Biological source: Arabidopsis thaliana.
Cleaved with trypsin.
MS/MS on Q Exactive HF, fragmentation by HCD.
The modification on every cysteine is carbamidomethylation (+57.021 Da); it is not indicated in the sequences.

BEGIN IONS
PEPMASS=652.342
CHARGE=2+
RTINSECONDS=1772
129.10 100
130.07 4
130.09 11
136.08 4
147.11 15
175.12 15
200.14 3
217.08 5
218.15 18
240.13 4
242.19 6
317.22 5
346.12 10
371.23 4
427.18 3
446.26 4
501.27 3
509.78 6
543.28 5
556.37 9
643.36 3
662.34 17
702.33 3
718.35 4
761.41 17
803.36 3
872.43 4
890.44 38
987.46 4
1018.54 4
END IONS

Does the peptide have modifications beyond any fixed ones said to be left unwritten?
No, there is none to report.

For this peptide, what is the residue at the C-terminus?
Lysine, i.e. K.

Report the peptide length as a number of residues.
Its length is 12 residues.

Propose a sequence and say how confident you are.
{"GDLKEVSEEVAK": "99%"}

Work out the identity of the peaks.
{"129.10": "y1-H2O", "130.09": "y1-NH3", "147.11": "y1", "200.14": "y2-H2O", "217.08": "SE internal", "218.15": "y2", "242.19": "LK internal", "317.22": "y3", "346.12": "SEE internal", "371.23": "LKE internal", "446.26": "y4", "501.27": "y9-NH3(2+)", "509.78": "y9(2+)", "543.28": "b5", "662.34": "y6", "761.41": "y7", "872.43": "y8-H2O", "890.44": "y8", "987.46": "b9", "1018.54": "y9"}

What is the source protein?
Large ribosomal subunit protein uL10z (RPP0A, O04204), residues 96 to 107; it is shared, with other genes numbering 6.